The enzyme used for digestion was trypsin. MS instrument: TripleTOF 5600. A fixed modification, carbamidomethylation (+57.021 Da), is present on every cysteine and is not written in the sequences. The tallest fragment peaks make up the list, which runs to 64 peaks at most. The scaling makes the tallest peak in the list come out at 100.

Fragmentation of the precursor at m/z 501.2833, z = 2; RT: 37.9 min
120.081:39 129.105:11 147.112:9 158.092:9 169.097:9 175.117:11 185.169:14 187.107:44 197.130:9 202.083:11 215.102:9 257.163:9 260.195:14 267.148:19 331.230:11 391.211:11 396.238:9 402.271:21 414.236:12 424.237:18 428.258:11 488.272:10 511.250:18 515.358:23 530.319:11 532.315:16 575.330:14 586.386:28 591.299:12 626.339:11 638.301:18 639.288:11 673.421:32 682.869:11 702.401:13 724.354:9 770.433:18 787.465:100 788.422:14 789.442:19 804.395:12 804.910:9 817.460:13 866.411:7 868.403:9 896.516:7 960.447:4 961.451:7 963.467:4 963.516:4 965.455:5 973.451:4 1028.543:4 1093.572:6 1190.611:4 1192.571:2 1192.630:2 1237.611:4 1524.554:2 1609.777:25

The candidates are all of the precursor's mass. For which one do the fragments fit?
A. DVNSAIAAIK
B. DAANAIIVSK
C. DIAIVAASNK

It is A, DVNSAIAAIK.

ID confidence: 99%
Ion assignments: 147.112 y1 | 187.107 a2 | 215.102 b2 | 260.195 y2 | 331.230 y3 | 402.271 y4 | 515.358 y5 | 586.386 y6 | 673.421 y7 | 724.354 b8-H2O | 770.433 y8-NH3 | 787.465 y8